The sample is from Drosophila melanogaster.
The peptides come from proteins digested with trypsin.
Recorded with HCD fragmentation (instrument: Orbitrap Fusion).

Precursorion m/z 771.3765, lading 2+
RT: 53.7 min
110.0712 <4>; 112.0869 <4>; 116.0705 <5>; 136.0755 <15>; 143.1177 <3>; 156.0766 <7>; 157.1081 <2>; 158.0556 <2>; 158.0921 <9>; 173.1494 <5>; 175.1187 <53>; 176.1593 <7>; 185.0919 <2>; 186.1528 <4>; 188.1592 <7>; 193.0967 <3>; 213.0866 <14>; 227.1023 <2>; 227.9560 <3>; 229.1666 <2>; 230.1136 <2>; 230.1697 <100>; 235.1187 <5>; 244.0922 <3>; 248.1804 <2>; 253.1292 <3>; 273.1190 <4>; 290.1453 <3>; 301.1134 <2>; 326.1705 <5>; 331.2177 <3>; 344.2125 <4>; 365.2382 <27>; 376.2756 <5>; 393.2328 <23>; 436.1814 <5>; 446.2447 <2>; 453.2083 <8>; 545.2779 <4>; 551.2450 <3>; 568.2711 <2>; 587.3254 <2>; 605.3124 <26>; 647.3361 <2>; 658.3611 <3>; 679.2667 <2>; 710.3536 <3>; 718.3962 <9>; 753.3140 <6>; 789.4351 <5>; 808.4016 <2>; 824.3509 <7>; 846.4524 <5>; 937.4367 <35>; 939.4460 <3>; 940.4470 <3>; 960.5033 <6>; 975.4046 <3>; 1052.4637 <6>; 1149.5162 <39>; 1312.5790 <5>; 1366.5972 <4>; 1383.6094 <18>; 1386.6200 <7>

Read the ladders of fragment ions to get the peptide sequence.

The precursor's neutral mass is 1540.738 Da, given m/z 771.3765 and charge 2+.

Reading the y ions from the C-terminus, with water plus a proton (19.018) as the start:
y1 175.1187: +156.1009 = R
y2 290.1453: +115.0266 = D
y3 453.2083: +163.0630 = Y
y? 753.3140: +300.1057 = possibly H + Y, or N + W (order not shown)
y? 824.3509: +71.0369 = A
y? 937.4367: +113.0858 = L/I
y? 1052.4637: +115.0270 = D
y? 1149.5162: +97.0525 = P
Beyond the last y ion, up to the whole peptide (MH+): 392.23 = Y with the terminal +229.16

The b ladder begins at 1.007 (a proton) and is read from the N-terminus:
b1 393.2328: +392.2255 = Y with the terminal +229.16
b3 605.3124: +212.0796 = possibly D + P (order not shown)
b4 718.3962: +113.0838 = L/I
b5 789.4351: +71.0389 = A
b6 846.4524: +57.0173 = G
b7 960.5033: +114.0509 = N

Joining the ladders at b 960.5033 and y 453.2083: 129.04 = E

The peptide matched here is (+229.16)-YPDIAGNEYDR; its mass is calculated as 1540.736 Da. Telling L from I takes more than these masses.

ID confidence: confident
Identified fragments: 112.0869 Imm-R-17; 136.0755 Imm-Y; 157.1081 y1-18; 158.0921 y1-17; 175.1187 y1; 185.0919 internal PD-28; 213.0866 internal PD; 230.1697 intact tag; 244.0922 internal NE; 273.1190 y2-17; 290.1453 y2; 301.1134 internal GNE; 326.1705 internal PDI; 365.2382 a1; 393.2328 b1; 436.1814 y3-17; 453.2083 y3; 568.2711 internal PDIAGN; 605.3124 b3; 679.2667 y5-17; 718.3962 b4; 753.3140 y6; 789.4351 b5; 824.3509 y7; 846.4524 b6; 937.4367 y8; 960.5033 b7; 1052.4637 y9; 1149.5162 y10